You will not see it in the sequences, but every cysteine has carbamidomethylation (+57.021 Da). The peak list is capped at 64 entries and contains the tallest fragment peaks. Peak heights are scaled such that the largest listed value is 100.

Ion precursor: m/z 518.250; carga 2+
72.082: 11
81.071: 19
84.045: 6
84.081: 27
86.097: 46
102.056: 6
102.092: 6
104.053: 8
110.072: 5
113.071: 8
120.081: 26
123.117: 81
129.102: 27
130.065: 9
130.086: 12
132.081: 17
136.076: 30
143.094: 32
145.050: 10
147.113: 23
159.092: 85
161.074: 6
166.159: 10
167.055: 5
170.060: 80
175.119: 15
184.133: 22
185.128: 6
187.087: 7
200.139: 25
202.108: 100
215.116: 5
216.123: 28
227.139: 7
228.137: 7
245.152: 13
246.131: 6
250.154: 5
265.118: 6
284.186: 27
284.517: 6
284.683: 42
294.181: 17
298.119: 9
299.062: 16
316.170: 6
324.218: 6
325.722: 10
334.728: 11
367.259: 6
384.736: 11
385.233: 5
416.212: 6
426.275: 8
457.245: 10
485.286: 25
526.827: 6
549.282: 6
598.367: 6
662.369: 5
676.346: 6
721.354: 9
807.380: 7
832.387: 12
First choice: WQTYYFK [99%]
Modifications: none
Formula: C53H66N10O12
Backbone bonds with an ion: 4 of 6
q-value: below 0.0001
Taxon: Ectocarpus siliculosus
Order taken from the database: W1-Q2, T3-Y4
Peaks accounted for: Imm-Q-NH3 = 84.045; Imm-K-NH3 = 84.081; Imm-F = 120.081; y1-H2O+ = 129.102; y1-NH3+ = 130.086; Imm-Y = 136.076; y1+ = 147.113; Imm-W = 159.092; y2+ = 294.181; b2-NH3+ = 298.119; y6-H2O++ = 416.212; y3+ = 457.245; y5+ = 721.354; y6-NH3+ = 832.387

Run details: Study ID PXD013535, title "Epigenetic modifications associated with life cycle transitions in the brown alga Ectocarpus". Species: Ectocarpus siliculosus. Recorded for this sample: strain: Ec32; material: histones from isolated nuclei; extract: acid-extracted histones, SDS-PAGE gel band, protease digest. The protease used was trypsin. Measured on Q Exactive HF-X (HCD).